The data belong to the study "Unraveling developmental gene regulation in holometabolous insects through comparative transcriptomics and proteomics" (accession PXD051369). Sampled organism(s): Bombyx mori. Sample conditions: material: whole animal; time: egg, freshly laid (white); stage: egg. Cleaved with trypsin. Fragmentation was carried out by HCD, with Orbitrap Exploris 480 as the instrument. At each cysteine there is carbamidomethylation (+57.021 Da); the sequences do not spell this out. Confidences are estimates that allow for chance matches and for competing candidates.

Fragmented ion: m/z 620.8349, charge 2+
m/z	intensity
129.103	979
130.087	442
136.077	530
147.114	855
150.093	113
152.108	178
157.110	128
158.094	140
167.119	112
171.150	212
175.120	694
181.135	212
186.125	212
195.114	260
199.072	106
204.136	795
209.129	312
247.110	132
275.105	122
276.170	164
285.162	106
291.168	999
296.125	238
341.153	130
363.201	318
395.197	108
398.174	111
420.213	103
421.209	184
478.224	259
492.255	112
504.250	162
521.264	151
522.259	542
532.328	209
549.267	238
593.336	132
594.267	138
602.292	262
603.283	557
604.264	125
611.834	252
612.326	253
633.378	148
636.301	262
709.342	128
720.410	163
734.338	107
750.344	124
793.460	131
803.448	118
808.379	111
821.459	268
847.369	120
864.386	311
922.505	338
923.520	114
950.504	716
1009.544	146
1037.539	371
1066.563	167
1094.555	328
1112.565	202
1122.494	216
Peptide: RLYVTSTESGK - 99%
PTMs: none
Molecular formula: C53H89N15O19
Monoisotopic mass: 1239.6459 Da
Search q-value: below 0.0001
Fragment annotation:
ion	m/z
y_1-H2O	129.103
y_1-NH3	130.087
imm Y	136.077
y_1	147.114
y_2-H2O	186.125
y_2	204.136
y_3	291.168
y_4	420.213
y_5	521.264
b_4	532.328
prec-H2O 2+	611.834
prec-NH3 2+	612.326
b_5	633.378
y_7	709.342
b_6	720.410
a_7	793.460
b_7-H2O	803.448
b_7	821.459
a_8	922.505
b_8	950.504
a_9	1009.544
b_9	1037.539
a_10	1066.563
b_10	1094.555